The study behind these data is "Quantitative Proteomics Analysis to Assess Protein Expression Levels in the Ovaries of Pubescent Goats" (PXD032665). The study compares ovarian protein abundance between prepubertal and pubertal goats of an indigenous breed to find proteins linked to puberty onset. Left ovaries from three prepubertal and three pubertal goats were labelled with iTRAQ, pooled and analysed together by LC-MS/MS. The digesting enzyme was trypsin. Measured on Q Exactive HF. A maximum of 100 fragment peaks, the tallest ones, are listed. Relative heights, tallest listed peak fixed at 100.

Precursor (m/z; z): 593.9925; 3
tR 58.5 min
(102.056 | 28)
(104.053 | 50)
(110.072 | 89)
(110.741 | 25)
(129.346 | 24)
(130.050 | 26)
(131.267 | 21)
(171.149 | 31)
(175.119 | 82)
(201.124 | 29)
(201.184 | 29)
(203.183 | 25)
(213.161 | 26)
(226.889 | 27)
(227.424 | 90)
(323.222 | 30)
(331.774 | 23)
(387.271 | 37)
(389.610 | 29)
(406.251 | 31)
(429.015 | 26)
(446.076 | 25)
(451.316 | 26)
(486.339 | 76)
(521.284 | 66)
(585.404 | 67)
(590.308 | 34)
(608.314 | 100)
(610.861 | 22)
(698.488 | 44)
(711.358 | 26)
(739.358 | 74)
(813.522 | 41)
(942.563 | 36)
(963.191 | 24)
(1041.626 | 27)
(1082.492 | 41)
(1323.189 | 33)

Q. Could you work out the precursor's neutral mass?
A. Take the m/z, subtract 1.00728, multiply what remains by 3, and you get 1778.956 Da.

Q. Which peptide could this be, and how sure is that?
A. (+304.21)-TDSMVEDLVVLVR (90%)

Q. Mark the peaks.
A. 608.314 -> b3+ | 175.119 -> y1+ | 486.339 -> y4+ | 739.358 -> b4+ | 585.404 -> y5+ | 521.284 -> b2+ | 104.053 -> imm(M) | 698.488 -> y6+ | 813.522 -> y7+ | 1082.492 -> b7+ | 387.271 -> y3+ | 942.563 -> y8+ | 590.308 -> b3-H2O+ | 102.056 -> imm(E) | 1041.626 -> y9+ | 213.161 -> int LV | 711.358 -> a4+

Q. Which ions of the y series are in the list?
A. y1, y3, y4, y5, y6, y7, y8 and y9.

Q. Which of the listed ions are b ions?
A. b2, b3, b4 and b7.

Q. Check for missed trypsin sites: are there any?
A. The peptide contains none.